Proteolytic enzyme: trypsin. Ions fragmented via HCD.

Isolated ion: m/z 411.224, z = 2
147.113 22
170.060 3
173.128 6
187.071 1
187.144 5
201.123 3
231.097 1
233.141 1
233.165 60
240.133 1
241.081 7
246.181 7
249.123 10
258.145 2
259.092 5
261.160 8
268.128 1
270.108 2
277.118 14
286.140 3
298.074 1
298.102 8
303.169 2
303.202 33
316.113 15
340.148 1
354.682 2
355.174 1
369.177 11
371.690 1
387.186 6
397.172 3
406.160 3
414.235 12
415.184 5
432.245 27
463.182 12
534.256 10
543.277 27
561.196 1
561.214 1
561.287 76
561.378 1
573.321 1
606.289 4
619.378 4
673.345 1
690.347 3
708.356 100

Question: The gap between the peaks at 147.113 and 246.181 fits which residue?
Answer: The step is 99.068; valine (V) has residue mass 99.068 and matches it.

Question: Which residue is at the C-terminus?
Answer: Lysine, symbol K.

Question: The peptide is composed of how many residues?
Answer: 7 residues long.

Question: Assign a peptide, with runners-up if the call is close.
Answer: LFEEGVK - confident, 99%

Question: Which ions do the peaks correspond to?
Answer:
- y1, 147.113
- int EG, 187.071
- int EE-CO, 231.097
- a2, 233.165
- int EE-H2O, 241.081
- y2, 246.181
- int FE-CO, 249.123
- int EE, 259.092
- b2, 261.160
- int EGV-H2O, 268.128
- int FE, 277.118
- int EGV, 286.140
- int EEG-H2O, 298.102
- y3, 303.202
- int EEG, 316.113
- y6 2+, 354.682
- int FEE, 406.160
- y4-H2O, 414.235
- int EEGV, 415.184
- y4, 432.245
- int FEEG, 463.182
- y5-H2O, 543.277
- y5, 561.287
- y6-H2O, 690.347
- y6, 708.356

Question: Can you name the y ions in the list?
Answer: y1, y2, y3, y4, y5 and y6.